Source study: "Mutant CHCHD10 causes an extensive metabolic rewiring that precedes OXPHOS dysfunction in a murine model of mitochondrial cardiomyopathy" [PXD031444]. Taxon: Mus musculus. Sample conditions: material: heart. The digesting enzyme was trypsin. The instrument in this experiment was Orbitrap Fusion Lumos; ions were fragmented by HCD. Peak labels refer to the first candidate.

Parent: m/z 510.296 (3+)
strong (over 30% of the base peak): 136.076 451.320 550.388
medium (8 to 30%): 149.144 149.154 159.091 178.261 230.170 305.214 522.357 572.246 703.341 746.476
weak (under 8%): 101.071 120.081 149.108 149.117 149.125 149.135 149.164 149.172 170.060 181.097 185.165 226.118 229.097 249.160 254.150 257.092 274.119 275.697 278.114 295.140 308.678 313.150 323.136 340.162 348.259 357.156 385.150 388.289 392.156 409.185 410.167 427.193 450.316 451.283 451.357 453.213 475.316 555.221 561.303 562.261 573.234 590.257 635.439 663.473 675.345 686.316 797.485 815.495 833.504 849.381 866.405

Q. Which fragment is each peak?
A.
immonium Q: 101.071
immonium Y: 136.076
int PQ: 226.118
y2++: 275.697
int PQS-H2O: 295.140
tag ion: 305.214
int PQS: 313.150
b3-NH3: 323.136
b3: 340.162
b4-H2O: 409.185
b4-NH3: 410.167
b4: 427.193
y1: 451.320
y2: 550.388
a5: 562.261
b5-H2O: 572.246
b5-NH3: 573.234
b5: 590.257
y3: 663.473
a6: 675.345
b6-NH3: 686.316
b6: 703.341
b7-NH3: 849.381
b7: 866.405

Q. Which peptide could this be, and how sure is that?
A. NPQSYLYLVK(tmtpro)
Probability correct: 99%

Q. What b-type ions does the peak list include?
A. b3, b4, b5, b6 and b7.

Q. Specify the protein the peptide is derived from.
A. Unconventional myosin-Ic (Myo1c, Q9WTI7), residues 260 to 269.

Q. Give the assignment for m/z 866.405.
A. The signal at m/z 866.405 is annotated b7: the first 7 residues (NPQSYLY), charge 1+.

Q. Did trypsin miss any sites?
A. Zero.